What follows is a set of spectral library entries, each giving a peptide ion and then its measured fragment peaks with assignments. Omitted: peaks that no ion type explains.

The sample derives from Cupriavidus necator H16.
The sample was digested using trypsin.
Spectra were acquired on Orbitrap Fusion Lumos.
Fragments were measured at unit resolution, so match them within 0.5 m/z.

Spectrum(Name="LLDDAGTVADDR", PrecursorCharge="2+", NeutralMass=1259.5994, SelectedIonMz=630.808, ions=[
    (199.02, 0.44, "a2+"),
    (227.00, 0.54, "b2+"),
    (290.20, 0.32, "y2+"),
    (458.95, 0.28, "y4-NH3+"),
    (476.05, 0.24, "y4+"),
    (528.16, 0.26, "b5+"),
    (676.17, 0.33, "y6+"),
    (733.17, 0.55, "y7+"),
    (804.17, 1.00, "y8+"),
    (1034.22, 0.88, "y10+")
])
Est. probability: 0.99

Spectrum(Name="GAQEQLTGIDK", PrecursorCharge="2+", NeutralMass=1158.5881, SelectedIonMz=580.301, ions=[
    (129.00, 0.53, "b2+"),
    (240.01, 0.19, "b3-NH3+"),
    (257.06, 0.18, "b3+"),
    (261.99, 0.25, "y2+"),
    (369.06, 0.52, "b4-NH3+"),
    (370.23, 0.17, "b4-NH3+ 13C"),
    (375.17, 0.20, "y3+"),
    (432.22, 0.23, "y4+"),
    (516.13, 0.22, "y9++ or y5-NH3+"),
    (533.20, 0.52, "y5+"),
    (628.34, 0.24, "y6-H2O+"),
    (646.17, 0.20, "y6+"),
    (774.22, 0.29, "y7+"),
    (903.40, 1.00, "y8+")
])
Est. probability: 0.99

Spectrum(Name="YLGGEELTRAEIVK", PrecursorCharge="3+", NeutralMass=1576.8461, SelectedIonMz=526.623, ions=[
    (129.04, 0.14, "y1-H2O+"),
    (136.00, 1.00, "imm. Y"),
    (147.00, 0.25, "y1+"),
    (246.19, 0.11, "y2+"),
    (249.10, 0.78, "a2+"),
    (277.00, 0.13, "b2+"),
    (334.05, 0.06, "b3+"),
    (651.31, 0.89, "y12++"),
    (707.77, 0.31, "y13++"),
    (1058.35, 0.08, "y9+")
])
Est. probability: 0.99

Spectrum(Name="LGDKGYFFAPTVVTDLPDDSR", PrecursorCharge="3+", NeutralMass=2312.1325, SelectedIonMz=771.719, ions=[
    (170.99, 0.19, "b2+"),
    (262.04, 0.42, "y2+"),
    (351.57, 0.19, "y6++"),
    (539.84, 0.23, "b10-H2O++"),
    (589.19, 0.92, "y5+"),
    (590.06, 0.32, "y5+ 13C"),
    (702.37, 0.49, "y6+"),
    (781.35, 0.21, "b7+"),
    (817.26, 0.77, "y7+"),
    (818.36, 0.29, "y7+ 13C"),
    (918.30, 0.81, "y8+"),
    (919.34, 0.38, "y8+ 13C"),
    (928.37, 0.19, "b8+"),
    (999.36, 1.00, "b9+"),
    (1000.30, 0.57, "b9+ 13C"),
    (1017.32, 0.90, "y9+"),
    (1018.15, 0.45, "y9+ 13C")
])
Est. probability: 0.99

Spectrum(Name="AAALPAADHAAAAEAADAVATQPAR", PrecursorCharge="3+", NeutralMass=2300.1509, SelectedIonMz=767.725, ions=[
    (214.01, 0.94, "b3+"),
    (327.20, 0.45, "b4+"),
    (471.16, 0.39, "y4+"),
    (572.13, 0.42, "y5+"),
    (643.22, 1.00, "y6+"),
    (651.76, 0.27, "b15++"),
    (686.98, 0.36, "b16++"),
    (742.29, 0.69, "y7+"),
    (744.72, 0.27, "b17++"),
    (780.63, 0.17, "b18++"),
    (813.24, 0.22, "y8+"),
    (928.43, 0.57, "y9+"),
    (987.96, 0.42, "y21++"),
    (1070.50, 0.26, "y11+"),
    (1270.49, 0.16, "y13+")
])
Est. probability: 0.99

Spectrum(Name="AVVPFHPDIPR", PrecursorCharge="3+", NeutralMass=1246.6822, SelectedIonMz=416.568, ions=[
    (143.08, 0.54, "a2+"),
    (171.06, 0.38, "b2+"),
    (175.04, 0.04, "y1+"),
    (255.05, 0.05, "y2-NH3+"),
    (272.09, 0.06, "y2+"),
    (299.08, 0.06, "y5++"),
    (326.14, 0.03, "b6++"),
    (367.64, 0.20, "y6++"),
    (385.17, 0.39, "y3+"),
    (386.15, 0.05, "y3+ 13C"),
    (441.24, 0.02, "y7++"),
    (489.64, 0.19, "y8++"),
    (500.17, 0.05, "y4+"),
    (539.26, 0.09, "y9++"),
    (597.23, 1.00, "y5+"),
    (598.27, 0.25, "y5+ 13C"),
    (734.29, 0.20, "y6+"),
    (735.30, 0.06, "y6+ 13C"),
    (881.34, 0.18, "y7+"),
    (882.32, 0.06, "y7+ 13C"),
    (978.40, 0.04, "y8+")
])
Est. probability: 0.99